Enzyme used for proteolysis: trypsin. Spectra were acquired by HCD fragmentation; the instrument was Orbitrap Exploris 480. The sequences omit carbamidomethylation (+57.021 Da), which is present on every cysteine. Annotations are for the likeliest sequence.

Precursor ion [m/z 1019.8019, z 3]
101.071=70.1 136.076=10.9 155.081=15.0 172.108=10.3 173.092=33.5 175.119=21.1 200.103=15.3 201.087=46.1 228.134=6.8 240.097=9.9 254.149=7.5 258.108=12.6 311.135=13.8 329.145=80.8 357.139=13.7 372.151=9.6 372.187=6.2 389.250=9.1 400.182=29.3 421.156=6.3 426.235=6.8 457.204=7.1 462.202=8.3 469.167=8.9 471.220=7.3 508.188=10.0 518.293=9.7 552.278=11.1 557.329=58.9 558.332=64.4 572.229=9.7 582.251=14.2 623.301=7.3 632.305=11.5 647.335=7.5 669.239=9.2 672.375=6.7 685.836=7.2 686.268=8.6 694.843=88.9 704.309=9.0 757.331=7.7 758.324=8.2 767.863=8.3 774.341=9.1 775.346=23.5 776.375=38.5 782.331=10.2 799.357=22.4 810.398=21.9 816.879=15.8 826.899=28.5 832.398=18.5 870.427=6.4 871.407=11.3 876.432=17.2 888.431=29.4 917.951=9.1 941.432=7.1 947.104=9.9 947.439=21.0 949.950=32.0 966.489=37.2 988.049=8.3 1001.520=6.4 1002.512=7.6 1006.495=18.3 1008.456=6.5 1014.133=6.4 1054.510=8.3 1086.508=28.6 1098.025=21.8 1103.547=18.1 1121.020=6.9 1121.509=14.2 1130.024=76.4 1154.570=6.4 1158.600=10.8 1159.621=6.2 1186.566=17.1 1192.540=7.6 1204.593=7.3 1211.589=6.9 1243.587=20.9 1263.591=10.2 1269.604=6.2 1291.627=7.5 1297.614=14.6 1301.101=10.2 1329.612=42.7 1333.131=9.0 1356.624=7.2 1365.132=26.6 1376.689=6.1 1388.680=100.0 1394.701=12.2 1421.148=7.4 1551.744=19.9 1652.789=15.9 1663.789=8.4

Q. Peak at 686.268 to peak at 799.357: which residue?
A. The gap is 113.089, which matches leucine or isoleucine (L/I), residue mass 113.084.

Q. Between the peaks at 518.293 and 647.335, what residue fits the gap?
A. Between the peaks lies a gap of 129.042, matching glutamate (E), for which the residue mass is 129.043.

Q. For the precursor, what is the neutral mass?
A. 3056.384 Da [(m/z − 1.00728) × 3].

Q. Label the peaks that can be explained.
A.
mz,ion
101.07,Imm-Q
136.08,Imm-Y
172.11,int. QA-CO
173.09,a2
175.12,y1
200.10,int. QA
201.09,b2
228.13,int. NL
240.10,int. EQ-H2O
258.11,int. EQ
311.14,b3-H2O
329.15,b3
372.15,int. QAGD
372.19,a4
389.25,y3
400.18,b4
421.16,int. CIM(ox)
457.20,b5
508.19,int. SCIM(ox)
518.29,y4
552.28,y9^2
572.23,b6
647.34,y5
685.84,y12-H2O^2
686.27,b7
694.84,y12^2
767.86,y13-NH3^2
776.38,y13^2
782.33,b8-NH3
799.36,b8
810.40,y6
826.90,y14^2
876.43,y15^2
917.95,y16-CH4SO^2
941.43,y16-NH3^2
949.95,y16^2
966.49,y8
1006.50,y17^2
1014.13,parent-NH3^3
1054.51,y18-CH4SO^2
1086.51,y18^2
1098.03,y19-CH4SO^2
1103.55,y9
1121.02,y19-H2O^2
1121.51,y19-NH3^2
1130.02,y19^2
1154.57,y20-CH4SO^2
1186.57,y20^2
1204.59,y10
1211.59,y21-CH4SO^2
1243.59,y21^2
1291.63,y11
1297.61,y23-CH4SO^2
1301.10,y22^2
1329.61,y23^2
1333.13,y24-CH4SO^2
1356.62,y24-NH3^2
1365.13,y24^2
1388.68,y12
1551.74,y13
1652.79,y14

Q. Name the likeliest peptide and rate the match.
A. AEQAGDNLSCIM(ox)VTYPSTHGVYEETIR (99%)

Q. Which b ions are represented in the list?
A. b2, b3, b4, b5, b6, b7 and b8.

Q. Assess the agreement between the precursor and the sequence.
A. Theory gives m/z 1019.8025; the error is then -0.5 ppm.